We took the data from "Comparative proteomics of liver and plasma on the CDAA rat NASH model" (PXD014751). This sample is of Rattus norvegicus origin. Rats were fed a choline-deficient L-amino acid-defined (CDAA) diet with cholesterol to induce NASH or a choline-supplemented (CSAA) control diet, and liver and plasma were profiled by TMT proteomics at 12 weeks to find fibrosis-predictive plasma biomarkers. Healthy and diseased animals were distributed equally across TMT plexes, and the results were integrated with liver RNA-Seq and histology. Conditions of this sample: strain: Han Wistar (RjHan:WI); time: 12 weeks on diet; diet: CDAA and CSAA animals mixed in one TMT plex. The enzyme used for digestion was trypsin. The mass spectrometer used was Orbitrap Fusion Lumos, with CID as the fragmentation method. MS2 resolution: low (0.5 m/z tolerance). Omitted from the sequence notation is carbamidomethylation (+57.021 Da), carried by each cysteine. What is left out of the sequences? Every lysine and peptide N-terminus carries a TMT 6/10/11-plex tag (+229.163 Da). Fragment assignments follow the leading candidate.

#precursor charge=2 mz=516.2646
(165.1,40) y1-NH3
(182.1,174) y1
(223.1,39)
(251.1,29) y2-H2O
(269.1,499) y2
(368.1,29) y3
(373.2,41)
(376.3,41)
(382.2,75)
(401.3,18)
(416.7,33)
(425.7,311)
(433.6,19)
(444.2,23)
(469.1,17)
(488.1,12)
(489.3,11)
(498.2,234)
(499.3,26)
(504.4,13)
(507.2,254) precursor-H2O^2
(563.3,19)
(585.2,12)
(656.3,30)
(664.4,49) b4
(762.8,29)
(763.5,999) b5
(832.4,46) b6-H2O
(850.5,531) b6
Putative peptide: GFETVSY
Confidence: very high
Alternatives: none found
Modifications: only the fixed ones | Calculated monoisotopic mass: 1030.5174 Da | Intensity explained: 73% | Bond coverage: 3 of 6 | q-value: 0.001